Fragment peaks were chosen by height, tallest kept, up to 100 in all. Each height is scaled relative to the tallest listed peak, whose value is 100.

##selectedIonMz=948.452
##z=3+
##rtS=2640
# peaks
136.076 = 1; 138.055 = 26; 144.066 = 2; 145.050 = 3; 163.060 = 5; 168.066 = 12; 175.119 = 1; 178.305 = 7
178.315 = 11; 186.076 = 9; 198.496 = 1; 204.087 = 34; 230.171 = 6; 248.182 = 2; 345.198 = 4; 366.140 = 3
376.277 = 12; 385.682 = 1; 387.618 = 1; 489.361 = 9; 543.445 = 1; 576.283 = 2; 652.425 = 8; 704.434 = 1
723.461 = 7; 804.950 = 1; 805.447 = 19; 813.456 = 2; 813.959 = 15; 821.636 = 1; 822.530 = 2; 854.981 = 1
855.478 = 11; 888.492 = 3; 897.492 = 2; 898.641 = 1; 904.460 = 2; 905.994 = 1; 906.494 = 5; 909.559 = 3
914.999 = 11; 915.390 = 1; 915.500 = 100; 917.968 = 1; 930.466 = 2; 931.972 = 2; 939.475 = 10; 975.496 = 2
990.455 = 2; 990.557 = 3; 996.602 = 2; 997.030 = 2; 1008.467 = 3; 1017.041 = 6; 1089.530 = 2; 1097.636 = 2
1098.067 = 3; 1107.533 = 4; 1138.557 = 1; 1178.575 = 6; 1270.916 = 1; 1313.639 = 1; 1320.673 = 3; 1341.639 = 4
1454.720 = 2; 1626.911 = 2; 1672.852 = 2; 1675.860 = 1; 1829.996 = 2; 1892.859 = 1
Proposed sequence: (tmt)-DAN(HexNAc2Hex5)TSSVAYIK(tmt)
How sure: 0.90
Alternatives: none close
Chemical formula: C112[13C]8H197N17[15N]2O58; Intensity explained: 65%; Observed mass: 2842.334 Da
Interpreted peaks: 136.076 imm Y; 138.055 HexNAc fragment; 144.066 HexNAc fragment; 168.066 HexNAc-2H2O; 186.076 HexNAc-H2O; 204.087 HexNAc; 230.171 intact tag; 345.198 b1; 366.140 HexHexNAc; 376.277 y1; 489.361 y2; 652.425 y3; 723.461 y4; 813.959 Y0^2+; 822.530 y5; 904.460 b7; 909.559 y6; 915.500 Y1^2+; 975.496 b8; 996.602 y7; 1017.041 Y2^2+; 1097.636 y8; 1098.067 Y3^2+; 1138.557 b9; 1626.911 Y0; 1829.996 Y1

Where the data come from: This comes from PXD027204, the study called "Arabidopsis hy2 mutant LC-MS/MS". Material from Arabidopsis thaliana was analysed. The protease used was trypsin. Recorded with HCD fragmentation (instrument: Orbitrap Fusion Lumos).